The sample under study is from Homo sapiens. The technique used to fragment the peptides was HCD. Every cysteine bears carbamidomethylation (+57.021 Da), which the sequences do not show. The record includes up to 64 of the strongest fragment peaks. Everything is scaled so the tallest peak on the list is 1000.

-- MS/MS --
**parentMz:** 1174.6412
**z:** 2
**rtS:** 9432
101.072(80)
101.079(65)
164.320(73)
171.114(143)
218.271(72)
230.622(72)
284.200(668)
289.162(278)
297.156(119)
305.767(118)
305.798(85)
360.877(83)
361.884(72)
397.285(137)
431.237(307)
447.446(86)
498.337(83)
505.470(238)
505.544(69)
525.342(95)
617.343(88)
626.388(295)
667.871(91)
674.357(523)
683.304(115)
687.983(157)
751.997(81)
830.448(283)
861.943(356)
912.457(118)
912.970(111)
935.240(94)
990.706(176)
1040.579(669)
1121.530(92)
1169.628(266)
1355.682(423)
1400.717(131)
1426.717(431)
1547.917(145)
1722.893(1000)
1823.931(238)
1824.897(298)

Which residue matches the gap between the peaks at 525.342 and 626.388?
The spacing of 101.046 matches threonine (T), whose residue mass is 101.048.

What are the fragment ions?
[(101.072, "imm Q"), (171.114, "b2"), (284.200, "b3"), (289.162, "y3"), (297.156, "internal PAQ"), (397.285, "b4"), (431.237, "y5"), (525.342, "b5"), (617.343, "y7"), (626.388, "b6"), (674.357, "y8"), (830.448, "y10"), (861.943, "y19 2+"), (912.457, "y20 2+"), (1040.579, "y12"), (1169.628, "y13"), (1355.682, "y15"), (1426.717, "y16"), (1722.893, "y19"), (1823.931, "y20")]

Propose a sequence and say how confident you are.
AVLLQTPAQAGEEPLGVGSVAAGGR
Confidence: high